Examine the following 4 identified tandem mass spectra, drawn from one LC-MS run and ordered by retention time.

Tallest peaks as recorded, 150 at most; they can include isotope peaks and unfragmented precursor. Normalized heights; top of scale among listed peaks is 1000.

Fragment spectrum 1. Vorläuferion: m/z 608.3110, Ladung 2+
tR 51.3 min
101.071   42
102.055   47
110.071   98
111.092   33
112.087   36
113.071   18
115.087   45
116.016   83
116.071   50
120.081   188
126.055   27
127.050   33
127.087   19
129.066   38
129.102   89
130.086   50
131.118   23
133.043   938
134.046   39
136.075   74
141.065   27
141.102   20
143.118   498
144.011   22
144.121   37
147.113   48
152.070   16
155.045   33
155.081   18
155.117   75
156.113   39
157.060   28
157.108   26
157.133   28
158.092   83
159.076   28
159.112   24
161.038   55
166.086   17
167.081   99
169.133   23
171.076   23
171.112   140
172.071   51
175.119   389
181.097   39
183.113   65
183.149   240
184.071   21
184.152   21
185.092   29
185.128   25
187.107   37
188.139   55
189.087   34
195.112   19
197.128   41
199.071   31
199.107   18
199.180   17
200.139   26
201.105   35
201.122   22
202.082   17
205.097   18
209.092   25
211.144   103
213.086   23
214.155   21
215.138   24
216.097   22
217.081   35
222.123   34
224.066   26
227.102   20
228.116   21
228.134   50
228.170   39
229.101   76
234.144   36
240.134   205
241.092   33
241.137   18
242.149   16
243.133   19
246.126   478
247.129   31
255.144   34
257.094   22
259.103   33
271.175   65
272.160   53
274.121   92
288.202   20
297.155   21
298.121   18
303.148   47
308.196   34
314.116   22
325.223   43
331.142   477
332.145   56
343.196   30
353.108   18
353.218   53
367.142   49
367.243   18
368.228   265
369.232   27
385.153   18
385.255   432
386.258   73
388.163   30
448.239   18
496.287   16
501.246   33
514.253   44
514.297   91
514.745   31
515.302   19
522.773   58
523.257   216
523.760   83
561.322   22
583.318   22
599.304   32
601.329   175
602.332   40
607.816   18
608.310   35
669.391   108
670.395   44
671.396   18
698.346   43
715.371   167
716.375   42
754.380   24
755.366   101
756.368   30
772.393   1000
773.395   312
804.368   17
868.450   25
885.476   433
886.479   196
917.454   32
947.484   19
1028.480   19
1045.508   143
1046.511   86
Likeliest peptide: GLC[Carbamidomethyl]LGNSEPIR
Conf.: secure
Interpreted peaks: imm(E) = 102.055, imm(R-NH3) = 112.087, imm(C(cam)) = 133.043, imm(C(cam)) M+1 = 134.046, a2 = 143.118, a2 M+1 = 144.121, y1-H2O = 157.108, y1-NH3 = 158.092, b2 = 171.112, int GN = 172.071, y1 = 175.119, int PI-CO = 183.149, int NS-H2O = 184.071, int PI-CO M+1 = 184.152, int SE-CO = 189.087, int SE-H2O = 199.071, int EP-CO = 199.107, int NS = 202.082, int EP-H2O = 209.092, int PI = 211.144, int SE = 217.081, int EP = 227.102, int GNS-H2O = 241.092, int LC[Carbamidomethyl]-CO = 246.126, int LC[Carbamidomethyl]-CO M+1 = 247.129, int GNS = 259.103, y2-NH3 = 271.175, int LC[Carbamidomethyl] = 274.121, y2 = 288.202, a3 = 303.148, b3 = 331.142, b3 M+1 = 332.145, y3-H2O = 367.243, y3-NH3 = 368.228, y3-NH3 M+1 = 369.232, y3 = 385.255, y3 M+1 = 386.258, y4-H2O = 496.287, b5 = 501.246, y9-H2O^2+ = 514.253, y4 = 514.297, y9-NH3^2+ = 514.745, y4 M+1 = 515.302, y9^2+ = 523.257, y9^2+ M+1 = 523.760, y5-H2O = 583.318, p-H2O^2+ = 599.304, y5 = 601.329, y5 M+1 = 602.332, p^2+ = 608.310, y6-NH3 = 698.346, y6 = 715.371, y6 M+1 = 716.375, y7-H2O = 754.380, y7-NH3 = 755.366, y7-NH3 M+1 = 756.368, y7 = 772.393, y7 M+1 = 773.395, y8-NH3 = 868.450, y8 = 885.476, y8 M+1 = 886.479, y9-NH3 = 1028.480, y9 = 1045.508, y9 M+1 = 1046.511

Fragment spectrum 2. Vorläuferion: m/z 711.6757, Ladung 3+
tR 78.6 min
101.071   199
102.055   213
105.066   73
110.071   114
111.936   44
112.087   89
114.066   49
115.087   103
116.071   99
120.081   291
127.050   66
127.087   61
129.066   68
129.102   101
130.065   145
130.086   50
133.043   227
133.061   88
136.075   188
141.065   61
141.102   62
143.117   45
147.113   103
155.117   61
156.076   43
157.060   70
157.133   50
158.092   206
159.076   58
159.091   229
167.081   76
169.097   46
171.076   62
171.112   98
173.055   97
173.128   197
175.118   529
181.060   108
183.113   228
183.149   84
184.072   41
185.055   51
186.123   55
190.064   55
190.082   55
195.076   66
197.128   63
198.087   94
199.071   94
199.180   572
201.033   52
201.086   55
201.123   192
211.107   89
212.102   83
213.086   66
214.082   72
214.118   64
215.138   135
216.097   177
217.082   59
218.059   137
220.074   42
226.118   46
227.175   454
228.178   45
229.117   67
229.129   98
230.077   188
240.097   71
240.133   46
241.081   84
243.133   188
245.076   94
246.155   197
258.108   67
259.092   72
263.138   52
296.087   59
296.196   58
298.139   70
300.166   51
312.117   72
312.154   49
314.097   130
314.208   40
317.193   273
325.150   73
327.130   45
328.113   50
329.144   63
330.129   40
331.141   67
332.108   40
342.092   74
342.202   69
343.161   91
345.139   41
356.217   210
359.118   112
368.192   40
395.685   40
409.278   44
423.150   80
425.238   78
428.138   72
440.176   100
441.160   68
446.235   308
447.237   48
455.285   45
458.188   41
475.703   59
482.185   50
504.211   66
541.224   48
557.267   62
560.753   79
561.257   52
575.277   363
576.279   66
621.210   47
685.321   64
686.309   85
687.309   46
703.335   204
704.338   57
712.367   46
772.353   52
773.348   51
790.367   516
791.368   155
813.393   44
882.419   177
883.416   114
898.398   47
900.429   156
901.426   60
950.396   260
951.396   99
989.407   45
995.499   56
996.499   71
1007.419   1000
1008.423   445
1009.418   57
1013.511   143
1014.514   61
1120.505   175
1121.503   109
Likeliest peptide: ILEVNDESLLGC[Carbamidomethyl]SQEEAAR
Conf.: secure
Interpreted peaks: imm(Q) = 101.071, imm(E) = 102.055, imm(R-NH3) = 112.087, imm(C(cam)) = 133.043, int LG-CO = 143.117, y1-NH3 = 158.092, int LG = 171.112, int SL-CO = 173.128, y1 = 175.118, int SL-H2O = 183.113, int VN-CO = 186.123, int GC[Carbamidomethyl]-CO = 190.064, int SQ-H2O = 198.087, int ES-H2O = 199.071, a2 = 199.180, int EA = 201.086, int SL = 201.123, int EV-H2O = 211.107, int VN = 214.118, int LE-CO = 215.138, int SQ = 216.097, int ES = 217.082, int GC[Carbamidomethyl] = 218.059, b2 = 227.175, b2 M+1 = 228.178, int EV = 229.117, y2-NH3 = 229.129, int ND = 230.077, int QE-H2O = 240.097, int EE-H2O = 241.081, int LE = 243.133, int DE = 245.076, y2 = 246.155, int QE = 258.108, int EE = 259.092, int SLL-H2O = 296.196, y3-NH3 = 300.166, int EEA-H2O = 312.117, int DES-H2O = 314.097, int SLL = 314.208, y3 = 317.193, int EVN-H2O = 325.150, int SQE-H2O = 327.130, int VND = 329.144, int EEA = 330.129, int LGC[Carbamidomethyl] = 331.141, int DES = 332.108, int LEV = 342.202, int EVN = 343.161, int SQE = 345.139, b3 = 356.217, int NDE = 359.118, y7^2+ = 395.685, y4 = 446.235, y4 M+1 = 447.237, b4 = 455.285, int EVND = 458.188, y8^2+ = 475.703, y9^2+ = 504.211, y5-H2O = 557.267, y10^2+ = 560.753, y10^2+ M+1 = 561.257, y5 = 575.277, y5 M+1 = 576.279, y6-H2O = 685.321, y6-NH3 = 686.309, y6-NH3 M+1 = 687.309, y6 = 703.335, y6 M+1 = 704.338, y7-H2O = 772.353, y7 = 790.367, y7 M+1 = 791.368, b7 = 813.393, b8-H2O = 882.419, b8-H2O M+1 = 883.416, b8 = 900.429, b8 M+1 = 901.426, y8 = 950.396, y8 M+1 = 951.396, y9-H2O = 989.407, b9-H2O = 995.499, y9 = 1007.419, y9 M+1 = 1008.423, y9 M+2 = 1009.418, b9 = 1013.511, b9 M+1 = 1014.514, y10 = 1120.505, y10 M+1 = 1121.503

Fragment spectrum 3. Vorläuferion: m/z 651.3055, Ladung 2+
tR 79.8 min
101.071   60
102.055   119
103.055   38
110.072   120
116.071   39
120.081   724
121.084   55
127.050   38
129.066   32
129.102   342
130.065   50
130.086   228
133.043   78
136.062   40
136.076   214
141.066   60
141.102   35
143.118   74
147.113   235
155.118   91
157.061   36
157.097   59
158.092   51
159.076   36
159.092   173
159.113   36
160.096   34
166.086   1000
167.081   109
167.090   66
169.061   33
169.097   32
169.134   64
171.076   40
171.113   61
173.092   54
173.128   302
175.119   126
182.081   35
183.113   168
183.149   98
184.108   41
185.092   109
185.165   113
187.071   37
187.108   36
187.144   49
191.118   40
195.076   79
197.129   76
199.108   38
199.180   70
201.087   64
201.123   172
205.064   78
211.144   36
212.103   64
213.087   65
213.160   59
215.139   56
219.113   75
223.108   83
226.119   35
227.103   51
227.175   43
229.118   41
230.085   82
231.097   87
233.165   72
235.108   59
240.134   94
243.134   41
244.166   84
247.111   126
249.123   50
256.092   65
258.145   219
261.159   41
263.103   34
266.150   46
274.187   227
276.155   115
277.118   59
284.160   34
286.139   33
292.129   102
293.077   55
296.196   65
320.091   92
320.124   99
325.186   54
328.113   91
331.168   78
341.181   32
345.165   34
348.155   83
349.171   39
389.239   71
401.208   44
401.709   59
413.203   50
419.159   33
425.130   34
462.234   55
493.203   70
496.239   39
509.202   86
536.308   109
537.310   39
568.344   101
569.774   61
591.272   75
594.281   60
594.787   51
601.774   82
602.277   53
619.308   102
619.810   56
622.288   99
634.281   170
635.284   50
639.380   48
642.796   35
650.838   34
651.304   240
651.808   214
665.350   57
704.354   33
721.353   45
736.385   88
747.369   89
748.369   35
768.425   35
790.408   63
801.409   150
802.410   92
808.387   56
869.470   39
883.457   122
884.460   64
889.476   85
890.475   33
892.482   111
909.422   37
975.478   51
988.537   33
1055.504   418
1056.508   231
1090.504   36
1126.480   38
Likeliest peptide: NPDDLLGDWEK
Conf.: probable
Interpreted peaks: imm(E) = 102.055, y1-H2O = 129.102, y1-NH3 = 130.086, y1 = 147.113, imm(W) = 159.092, imm(W) M+1 = 160.096, a2 = 184.108, b2-NH3 = 195.076, b2 = 212.103, y2-H2O = 258.145, y2 = 276.155, b4-NH3 = 425.130, y3 = 462.234, y10^2+ = 594.281, y10^2+ M+1 = 594.787, y5 = 634.281, y5 M+1 = 635.284, p-NH3^2+ = 642.796, p^2+ = 651.304, p^2+ M+1 = 651.808, y6 = 747.369, y6 M+1 = 748.369, y8 = 975.478, y9 = 1090.504

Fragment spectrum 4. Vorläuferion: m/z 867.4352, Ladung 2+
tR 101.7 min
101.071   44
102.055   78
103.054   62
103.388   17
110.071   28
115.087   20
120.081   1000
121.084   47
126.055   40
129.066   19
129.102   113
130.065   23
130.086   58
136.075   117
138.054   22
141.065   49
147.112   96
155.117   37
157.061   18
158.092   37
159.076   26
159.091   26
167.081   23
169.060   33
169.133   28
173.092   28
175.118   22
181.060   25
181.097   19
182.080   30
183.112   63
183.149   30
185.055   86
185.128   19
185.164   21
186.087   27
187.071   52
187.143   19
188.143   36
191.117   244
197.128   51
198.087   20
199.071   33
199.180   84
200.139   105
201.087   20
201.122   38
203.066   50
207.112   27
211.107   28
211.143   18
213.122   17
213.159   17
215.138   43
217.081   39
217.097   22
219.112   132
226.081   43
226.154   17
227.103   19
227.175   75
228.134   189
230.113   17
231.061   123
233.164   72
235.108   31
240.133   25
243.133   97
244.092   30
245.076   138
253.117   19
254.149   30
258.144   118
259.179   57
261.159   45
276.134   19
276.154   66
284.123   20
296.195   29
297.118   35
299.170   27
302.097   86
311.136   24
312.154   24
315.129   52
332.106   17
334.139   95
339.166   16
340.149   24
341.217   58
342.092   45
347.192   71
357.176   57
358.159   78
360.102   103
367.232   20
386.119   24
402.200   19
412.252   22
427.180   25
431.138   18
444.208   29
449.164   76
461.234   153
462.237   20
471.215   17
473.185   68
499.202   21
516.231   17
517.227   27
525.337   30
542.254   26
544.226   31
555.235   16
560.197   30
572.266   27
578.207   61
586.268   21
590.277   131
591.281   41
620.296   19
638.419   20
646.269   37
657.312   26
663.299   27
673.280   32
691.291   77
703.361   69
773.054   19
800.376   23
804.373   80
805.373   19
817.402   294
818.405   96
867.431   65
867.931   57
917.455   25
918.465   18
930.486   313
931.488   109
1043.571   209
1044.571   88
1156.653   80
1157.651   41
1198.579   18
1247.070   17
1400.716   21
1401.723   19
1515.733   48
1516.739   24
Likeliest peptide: FADDELLLNIENAEK
Conf.: secure
Interpreted peaks: imm(E) = 102.055, imm(F) = 120.081, imm(F) M+1 = 121.084, y1-H2O = 129.102, y1-NH3 = 130.086, y1 = 147.112, int NA-CO = 158.092, int AD-CO = 159.076, int AE-CO = 173.092, int NA = 186.087, int AD = 187.071, a2 = 191.117, int LL-CO = 199.180, int LN-CO = 200.139, int AE = 201.087, int DD-CO = 203.066, int EL-CO = 215.138, int DE-CO = 217.081, b2 = 219.112, int EN-H2O = 226.081, int LL = 227.175, int LN = 228.134, int DD = 231.061, int EL = 243.133, int EN = 244.092, int DE = 245.076, y2-H2O = 258.144, y2 = 276.154, int ENA-H2O = 297.118, int ADD = 302.097, int ENA = 315.129, b3 = 334.139, int NIE-H2O = 339.166, int DEL-H2O = 340.149, int LLN = 341.217, int DDE-H2O = 342.092, y3 = 347.192, int NIE = 357.176, int DEL = 358.159, int DDE = 360.102, int ADDE = 431.138, y4-NH3 = 444.208, b4 = 449.164, y4 = 461.234, y4 M+1 = 462.237, int NIEN = 471.215, int DDEL = 473.185, b5-H2O = 560.197, y5-H2O = 572.266, b5 = 578.207, y5 = 590.277, y5 M+1 = 591.281, a6 = 663.299, b6-H2O = 673.280, b6 = 691.291, y6 = 703.361, y7-NH3 = 800.376, b7 = 804.373, b7 M+1 = 805.373, y7 = 817.402, y7 M+1 = 818.405, p^2+ = 867.431, p^2+ M+1 = 867.931, b8 = 917.455, b8 M+1 = 918.465, y8 = 930.486, y8 M+1 = 931.488, y9 = 1043.571, y9 M+1 = 1044.571, y10 = 1156.653, y10 M+1 = 1157.651, y12 = 1400.716, y12 M+1 = 1401.723

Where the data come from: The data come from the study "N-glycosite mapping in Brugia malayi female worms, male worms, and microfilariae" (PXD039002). Sampled organism(s): Brugia malayi. Sample details: material: microfilariae; time: microfilariae; treatment: PNGase F deglycosylation in 18O water; extract: total tryptic peptides (no enrichment). Proteolysis: trypsin. Instrument = Q Exactive; fragmentation = HCD.